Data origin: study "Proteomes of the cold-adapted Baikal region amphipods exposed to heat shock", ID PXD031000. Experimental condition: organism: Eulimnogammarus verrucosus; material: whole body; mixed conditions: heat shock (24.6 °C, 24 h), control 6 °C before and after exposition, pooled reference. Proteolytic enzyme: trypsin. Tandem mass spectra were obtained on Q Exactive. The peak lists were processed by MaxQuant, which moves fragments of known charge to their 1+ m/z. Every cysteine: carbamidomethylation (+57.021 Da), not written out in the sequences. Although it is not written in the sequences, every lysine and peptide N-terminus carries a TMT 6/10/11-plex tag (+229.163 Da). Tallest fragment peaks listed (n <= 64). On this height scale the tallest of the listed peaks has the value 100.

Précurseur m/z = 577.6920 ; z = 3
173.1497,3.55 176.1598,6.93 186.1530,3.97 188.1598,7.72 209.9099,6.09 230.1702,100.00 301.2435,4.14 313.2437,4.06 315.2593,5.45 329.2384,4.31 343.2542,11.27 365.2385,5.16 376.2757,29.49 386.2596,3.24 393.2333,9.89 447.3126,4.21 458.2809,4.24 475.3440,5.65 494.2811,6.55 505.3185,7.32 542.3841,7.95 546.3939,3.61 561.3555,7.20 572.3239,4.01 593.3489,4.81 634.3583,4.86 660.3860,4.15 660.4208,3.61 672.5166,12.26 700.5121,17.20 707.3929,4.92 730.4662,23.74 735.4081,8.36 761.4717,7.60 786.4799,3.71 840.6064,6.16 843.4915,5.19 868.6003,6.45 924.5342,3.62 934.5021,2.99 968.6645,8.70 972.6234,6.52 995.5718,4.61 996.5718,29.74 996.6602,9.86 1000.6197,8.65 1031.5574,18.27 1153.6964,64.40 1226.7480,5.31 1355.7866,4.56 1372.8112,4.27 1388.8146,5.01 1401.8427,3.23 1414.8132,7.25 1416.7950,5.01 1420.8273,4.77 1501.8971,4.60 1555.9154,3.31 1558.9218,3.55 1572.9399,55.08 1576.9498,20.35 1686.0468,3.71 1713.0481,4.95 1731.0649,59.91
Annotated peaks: 376.2757 [y1+ +K] | 505.3185 [y2+ +E] | 634.3583 [y3+ +E] | 735.4081 [y4+ +T] | 934.5021 [y6+ +AQ] | 1031.5574 [y7+ +P] | 1388.8146 [y8+ +K] | 343.2542 [b1+ +L] | 700.5121 [b2+ +K] | 868.6003 [b4+ +PA] | 996.6602 [b5+ +Q] | 1226.7480 [b7+ +TE] | 1355.7866 [b8+ +E] | 315.2593 [a1+] | 672.5166 [a2+] | 840.6064 [a4+] | 968.6645 [a5+] | 1731.0649 [parent+] | 230.1702 [whole tag]
Assignment: LKPAQTEEK
Certainty: 0.99
Modifications: only the fixed ones
Monoisotopic mass: 1730.0547 Da
Mass error: -0.3 ppm
Cleavages seen: 8 of 8
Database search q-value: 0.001
Order not shown by the fragments: none